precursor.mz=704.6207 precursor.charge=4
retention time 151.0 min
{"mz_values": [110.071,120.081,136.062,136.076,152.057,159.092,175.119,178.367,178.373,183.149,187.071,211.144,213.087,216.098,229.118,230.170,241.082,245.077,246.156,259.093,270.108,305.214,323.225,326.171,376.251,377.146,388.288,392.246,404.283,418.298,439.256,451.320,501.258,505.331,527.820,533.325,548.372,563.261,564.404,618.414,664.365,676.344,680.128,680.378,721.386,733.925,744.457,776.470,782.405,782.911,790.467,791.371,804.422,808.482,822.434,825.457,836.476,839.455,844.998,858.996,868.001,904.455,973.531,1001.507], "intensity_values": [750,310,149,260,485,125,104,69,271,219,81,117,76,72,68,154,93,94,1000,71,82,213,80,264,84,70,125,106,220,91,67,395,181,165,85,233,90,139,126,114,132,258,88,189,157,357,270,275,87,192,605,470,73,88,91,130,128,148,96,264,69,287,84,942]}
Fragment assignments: 175.119 = y1; 246.156 = y2; 563.261 = y5; 676.344 = y6; 791.371 = y7; 904.455 = y8; 1001.507 = y9; 501.258 = y9^2; 392.246 = b1; 505.331 = b2; 618.414 = b3; 782.911 = b12^2; 839.455 = b13^2; 744.457 = b5-H3PO4; 527.820 = b8-H3PO4^2; 733.925 = b12-H3PO4^2; 790.467 = b13-H3PO4^2; 858.996 = b14-H3PO4^2; 680.128 = precursor-H3PO4^4; 183.149 = int(PL-CO); 187.071 = int(AD); 211.144 = int(PL); 229.118 = int(LD); 326.171 = int(PLD); 439.256 = int(PLDI); 110.071 = Imm-H; 120.081 = Imm-F; 305.214 = whole tag; 680.378 = precursor-H3PO4^4 M+1
Top hit: [+304.2071]-SIIGS[+79.9663]PGRPFPALHPLDIMADAR
How sure: 0.99
Modified residues: a TMTpro tag on the N-terminus and phosphorylation on S5; Chemical formula: C117[13C]7H201N32[15N]2O36PS; Monoisotopic mass: 2814.4577 Da; Precursor error: -1.4 ppm; Backbone bonds with an ion: 12 of 22; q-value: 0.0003; Protein: Nuclear receptor corepressor 2 (Ncor2, Q9WU42); Taxon: Mus musculus

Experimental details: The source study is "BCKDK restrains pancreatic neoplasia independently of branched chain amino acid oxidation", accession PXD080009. Organism(s): Mus musculus. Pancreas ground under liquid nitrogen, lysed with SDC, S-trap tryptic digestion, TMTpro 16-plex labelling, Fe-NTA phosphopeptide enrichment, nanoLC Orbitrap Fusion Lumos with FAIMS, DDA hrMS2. Proteins were cut into peptides with trypsin. Fragmentation: HCD; instrument: Orbitrap Fusion Lumos.